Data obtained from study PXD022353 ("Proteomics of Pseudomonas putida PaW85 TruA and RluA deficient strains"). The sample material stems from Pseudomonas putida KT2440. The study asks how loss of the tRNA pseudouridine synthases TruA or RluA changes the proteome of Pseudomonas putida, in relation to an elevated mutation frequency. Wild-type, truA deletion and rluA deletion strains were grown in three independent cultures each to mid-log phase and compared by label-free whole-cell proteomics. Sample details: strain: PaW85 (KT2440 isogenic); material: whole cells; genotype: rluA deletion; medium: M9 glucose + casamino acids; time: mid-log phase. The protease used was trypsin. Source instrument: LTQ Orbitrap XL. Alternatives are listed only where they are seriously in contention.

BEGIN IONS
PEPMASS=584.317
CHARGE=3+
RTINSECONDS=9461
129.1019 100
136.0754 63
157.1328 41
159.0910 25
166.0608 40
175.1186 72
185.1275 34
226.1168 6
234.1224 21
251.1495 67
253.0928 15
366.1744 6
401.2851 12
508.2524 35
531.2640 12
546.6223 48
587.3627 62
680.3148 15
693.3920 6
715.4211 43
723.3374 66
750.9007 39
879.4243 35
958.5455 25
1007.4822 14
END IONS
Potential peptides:
- IHDWGAIDKQWIIR - almost certain, 99%
PTMs: none
Theoretical neutral mass: 1749.9315 Da
Cleavages seen: 9 of 13
Order not shown by the fragments: W4-A6, D8-K9
Identified fragments: 157.1328 [AI-CO internal] | 159.0910 [imm(W)] | 175.1186 [y1] | 185.1275 [AI internal] | 251.1495 [b2] | 253.0928 [HD internal] | 366.1744 [b3] | 401.2851 [y3] | 546.6223 [y13+++] | 587.3627 [y4] | 680.3148 [b6] | 693.3920 [y11++] | 715.4211 [y5] | 750.9007 [y12++] | 958.5455 [y7]